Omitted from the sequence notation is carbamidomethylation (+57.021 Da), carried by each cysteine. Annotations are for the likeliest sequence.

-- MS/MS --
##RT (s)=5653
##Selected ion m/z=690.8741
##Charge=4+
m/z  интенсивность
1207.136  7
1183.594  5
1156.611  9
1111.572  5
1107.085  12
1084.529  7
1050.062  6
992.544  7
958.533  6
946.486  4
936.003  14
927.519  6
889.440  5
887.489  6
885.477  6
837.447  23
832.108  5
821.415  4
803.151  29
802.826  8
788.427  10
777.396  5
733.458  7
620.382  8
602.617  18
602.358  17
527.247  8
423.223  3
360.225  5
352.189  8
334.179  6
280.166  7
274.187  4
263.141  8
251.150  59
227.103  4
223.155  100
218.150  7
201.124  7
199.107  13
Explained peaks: 218.150 -> y2, 360.225 -> y4, 620.382 -> y6, 733.458 -> y7, 885.477 -> y16++, 936.003 -> y17++, 992.544 -> y18++, 1050.062 -> y19++, 1107.085 -> y20++, 1156.611 -> y21++, 1207.136 -> y22++, 837.447 -> y23+++, 251.150 -> b2, 777.396 -> b7, 201.124 -> y2-NH3, 223.155 -> a2, 199.107 -> internal PT, 527.247 -> internal PTVND
Hits: {"HIPTVNDITTEDRELVGHLFIAAAK": "firm"}
Mods: none
Calculated monoisotopic mass: 2759.4606 Da
Backbone bonds with an ion: 12 of 24
Order taken from the database: H1-I2, T10-H18, F20-I21, A24-K25

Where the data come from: The sample was sourced from Myxococcus xanthus DK 1622. Recorded for this sample: strain: DK1622 derivative. The protease used was trypsin. The peptides were measured on Q Exactive.